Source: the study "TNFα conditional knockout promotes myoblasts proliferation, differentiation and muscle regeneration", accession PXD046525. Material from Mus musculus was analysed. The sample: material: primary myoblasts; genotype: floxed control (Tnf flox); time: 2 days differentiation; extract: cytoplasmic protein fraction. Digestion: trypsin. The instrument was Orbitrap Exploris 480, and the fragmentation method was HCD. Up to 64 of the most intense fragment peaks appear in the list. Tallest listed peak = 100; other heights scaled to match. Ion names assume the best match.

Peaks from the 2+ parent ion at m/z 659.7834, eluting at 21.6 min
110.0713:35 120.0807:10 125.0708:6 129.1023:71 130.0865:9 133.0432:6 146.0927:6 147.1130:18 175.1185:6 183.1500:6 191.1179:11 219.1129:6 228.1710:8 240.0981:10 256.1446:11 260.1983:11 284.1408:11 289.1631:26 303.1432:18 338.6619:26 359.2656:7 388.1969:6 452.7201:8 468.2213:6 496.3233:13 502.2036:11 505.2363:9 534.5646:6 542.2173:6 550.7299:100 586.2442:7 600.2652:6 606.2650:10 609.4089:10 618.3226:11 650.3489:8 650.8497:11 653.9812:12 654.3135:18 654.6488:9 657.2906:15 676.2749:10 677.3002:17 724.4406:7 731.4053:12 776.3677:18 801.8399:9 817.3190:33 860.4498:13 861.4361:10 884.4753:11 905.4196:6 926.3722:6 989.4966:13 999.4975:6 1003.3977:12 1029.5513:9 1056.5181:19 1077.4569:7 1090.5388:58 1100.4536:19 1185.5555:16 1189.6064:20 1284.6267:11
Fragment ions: 175.1185 is y1+; 600.2652 is y4+; 657.2906 is y5+; 817.3190 is y6+; 1003.3977 is y7+; 502.2036 is y7++; 1100.4536 is y8+; 550.7299 is y8++; 586.2442 is y9++; 219.1129 is b2+; 542.2173 is y8-NH3++; 191.1179 is a2+; 110.0713 is H immonium; 120.0807 is F immonium; 133.0432 is C(cam) immonium
Likeliest peptide: FAPWC[Carbamidomethyl]GHC[Carbamidomethyl]QR [firm, 99%]
Modified residues: carbamidomethylation on C5 and carbamidomethylation on C8
Chemical formula: C57H79N19O14S2
Calculated monoisotopic mass: 1317.5495 Da
Intensity explained: 30%
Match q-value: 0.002
Protein match: Thioredoxin domain-containing protein 5 (Txndc5, Q91W90)
Organism: Mus musculus
Neutral mass: 1317.552 Da
Order not fixed by the main ion series: H7-Q9